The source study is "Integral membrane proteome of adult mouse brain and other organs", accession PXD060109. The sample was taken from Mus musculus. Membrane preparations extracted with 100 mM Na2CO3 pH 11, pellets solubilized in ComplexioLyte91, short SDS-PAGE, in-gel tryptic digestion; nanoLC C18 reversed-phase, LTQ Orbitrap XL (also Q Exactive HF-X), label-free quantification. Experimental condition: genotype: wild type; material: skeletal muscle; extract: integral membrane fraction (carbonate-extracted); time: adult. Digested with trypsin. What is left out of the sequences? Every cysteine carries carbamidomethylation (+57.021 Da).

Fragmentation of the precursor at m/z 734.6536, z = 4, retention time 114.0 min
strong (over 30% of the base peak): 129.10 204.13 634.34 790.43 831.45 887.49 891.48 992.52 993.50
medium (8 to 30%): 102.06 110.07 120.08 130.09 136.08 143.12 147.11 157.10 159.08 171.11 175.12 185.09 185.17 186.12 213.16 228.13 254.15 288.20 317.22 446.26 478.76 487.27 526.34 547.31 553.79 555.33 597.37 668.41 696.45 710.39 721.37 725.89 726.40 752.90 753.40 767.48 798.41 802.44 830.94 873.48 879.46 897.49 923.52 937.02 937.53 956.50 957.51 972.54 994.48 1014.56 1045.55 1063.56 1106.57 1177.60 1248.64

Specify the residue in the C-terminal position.
The residue is lysine (K).

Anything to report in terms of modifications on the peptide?
Nope.

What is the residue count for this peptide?
Its length is 30 residues.

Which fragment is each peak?
102.06 [immonium E], 120.08 [immonium F], 129.10 [y1-H2O], 130.09 [y1-NH3], 143.12 [AV-CO internal], 147.11 [y1], 157.10 [VG internal], 159.08 [GT internal], 171.11 [AV internal], 185.17 [IV-CO internal], 186.12 [y2-H2O], 204.13 [y2], 213.16 [IV internal], 228.13 [NI internal], 317.22 [y3], 446.26 [y4], 487.27 [b4], 547.31 [y5], 553.79 [b10^2], 634.34 [b5], 721.37 [b6], 752.90 [b15^2], 790.43 [y8], 802.44 [b16^2], 830.94 [b17^2], 831.45 [b17^2 M+1], 887.49 [b18^2], 891.48 [y9], 937.02 [b19^2], 937.53 [b19^2 M+1], 972.54 [b20^2], 992.52 [y10], 1014.56 [b21-NH3^2], 1045.55 [y11-H2O], 1063.56 [y11], 1106.57 [b10], 1177.60 [b11], 1248.64 [b12]

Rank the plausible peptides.
1. KNMLFSGTNIAAGKAVGIVATTGVSTEIGK (near certain, 99%)

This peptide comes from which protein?
Sarcoplasmic/endoplasmic reticulum calcium ATPase 1 (Atp2a1, Q8R429), residues 205 to 234.